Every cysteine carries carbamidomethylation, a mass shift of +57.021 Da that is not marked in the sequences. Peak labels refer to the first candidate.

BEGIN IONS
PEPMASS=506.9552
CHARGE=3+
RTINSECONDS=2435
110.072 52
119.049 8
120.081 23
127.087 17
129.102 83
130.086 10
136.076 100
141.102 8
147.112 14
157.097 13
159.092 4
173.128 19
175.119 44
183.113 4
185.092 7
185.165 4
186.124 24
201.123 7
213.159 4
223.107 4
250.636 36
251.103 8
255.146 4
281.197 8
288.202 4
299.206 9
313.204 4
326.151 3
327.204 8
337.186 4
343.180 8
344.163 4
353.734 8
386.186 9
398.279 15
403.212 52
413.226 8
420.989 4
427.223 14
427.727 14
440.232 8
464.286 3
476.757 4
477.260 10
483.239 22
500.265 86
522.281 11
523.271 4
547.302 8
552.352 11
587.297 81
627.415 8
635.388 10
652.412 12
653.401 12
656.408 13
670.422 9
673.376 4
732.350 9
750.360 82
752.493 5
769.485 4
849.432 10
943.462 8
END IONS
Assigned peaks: y1 +R = 175.119; y3 +PM = 403.212; y4 +P = 500.265; y4++ = 250.636; y5 +S = 587.297; y6 +Y = 750.360; y7 +V = 849.432; b2 +GK = 186.124; b3 +I = 299.206; b4 +V = 398.279; b6 +K[Carbamyl]T = 670.422; b7 +V = 769.485; y3-NH3 = 386.186; y4-NH3 = 483.239; y6-H2O = 732.350; b3-H2O = 281.197; b3-H2O++ = 141.102; b5-NH3 = 552.352; b6-H2O = 652.412; b6-NH3 = 653.401; b6-NH3++ = 327.204; int. SP-CO = 157.097; int. TV-CO = 173.128; int. TV-H2O = 183.113; int. SP = 185.092; int. IV-CO = 185.165; int. TV = 201.123; int. IV = 213.159; int. YS-CO = 223.107; int. YS = 251.103; int. PPM = 326.151; immonium Y = 136.076
Best candidate: GKIVK[Carbamyl]TVYSPPMR
ID confidence: 90%
PTMs: carbamylation on K5; Formula: C68H115N19O18S; Precursor mass error: +3.3 ppm; Matched intensity: 65%; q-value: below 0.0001; Precursor neutral mass: 1517.844 Da; Residues the ladder does not order: G1-K2, K5-T6, P11-M12

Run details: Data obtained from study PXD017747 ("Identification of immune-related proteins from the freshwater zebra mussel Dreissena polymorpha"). Sample source (organism): Dreissena polymorpha. The proteins were cleaved with trypsin. Acquisition instrument: Q Exactive HF.